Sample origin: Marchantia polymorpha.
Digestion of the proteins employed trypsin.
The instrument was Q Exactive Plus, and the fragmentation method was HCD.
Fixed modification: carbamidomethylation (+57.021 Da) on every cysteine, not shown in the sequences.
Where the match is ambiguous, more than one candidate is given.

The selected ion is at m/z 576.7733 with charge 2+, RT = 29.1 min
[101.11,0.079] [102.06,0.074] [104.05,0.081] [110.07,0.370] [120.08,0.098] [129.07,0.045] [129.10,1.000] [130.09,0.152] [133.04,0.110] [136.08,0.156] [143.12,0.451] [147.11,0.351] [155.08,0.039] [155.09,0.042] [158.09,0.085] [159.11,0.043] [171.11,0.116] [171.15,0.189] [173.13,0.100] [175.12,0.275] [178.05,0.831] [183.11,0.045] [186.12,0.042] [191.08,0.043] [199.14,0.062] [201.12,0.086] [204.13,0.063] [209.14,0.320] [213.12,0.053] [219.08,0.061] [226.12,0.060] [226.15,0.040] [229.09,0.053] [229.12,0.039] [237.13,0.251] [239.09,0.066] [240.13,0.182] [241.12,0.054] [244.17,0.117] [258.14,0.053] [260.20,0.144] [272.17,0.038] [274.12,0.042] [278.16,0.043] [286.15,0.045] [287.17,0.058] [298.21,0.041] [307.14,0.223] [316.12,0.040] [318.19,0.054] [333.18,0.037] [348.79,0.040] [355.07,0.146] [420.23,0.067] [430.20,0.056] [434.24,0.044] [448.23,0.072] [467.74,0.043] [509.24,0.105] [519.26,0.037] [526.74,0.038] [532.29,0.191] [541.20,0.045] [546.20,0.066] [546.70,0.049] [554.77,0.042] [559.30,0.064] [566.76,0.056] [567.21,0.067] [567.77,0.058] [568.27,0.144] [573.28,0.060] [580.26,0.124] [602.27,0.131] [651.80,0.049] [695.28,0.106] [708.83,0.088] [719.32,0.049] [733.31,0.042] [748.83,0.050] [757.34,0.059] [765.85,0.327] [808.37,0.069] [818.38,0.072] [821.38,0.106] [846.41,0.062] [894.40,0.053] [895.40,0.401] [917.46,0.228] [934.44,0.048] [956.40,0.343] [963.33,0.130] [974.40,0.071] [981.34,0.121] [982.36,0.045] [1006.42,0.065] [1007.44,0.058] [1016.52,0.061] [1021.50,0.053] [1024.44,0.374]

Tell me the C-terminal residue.
That is lysine (K).

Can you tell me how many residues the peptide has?
9 residues.

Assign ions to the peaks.
147.11 → y1
307.14 → y2
420.23 → y3
580.26 → y4
695.28 → y5
808.37 → y6
895.40 → y7
1024.44 → y8
258.14 → b2
573.28 → b5
733.31 → b6
846.41 → b7
1006.42 → b8
129.10 → y1-H2O
130.09 → y1-NH3
240.13 → b2-H2O
241.12 → b2-NH3
101.11 → a1
567.77 → precursor-H2O++
568.27 → precursor-NH3++
102.06 → immonium E
133.04 → immonium C(cam)

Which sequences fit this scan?
- KESLDCLCK (very high, 99%)
Looks chimeric with: HVVVNDDDLK [z=2] - b2 237.13, y2 260.20, y6 719.32, y7 818.38, y8 917.46, y9 1016.52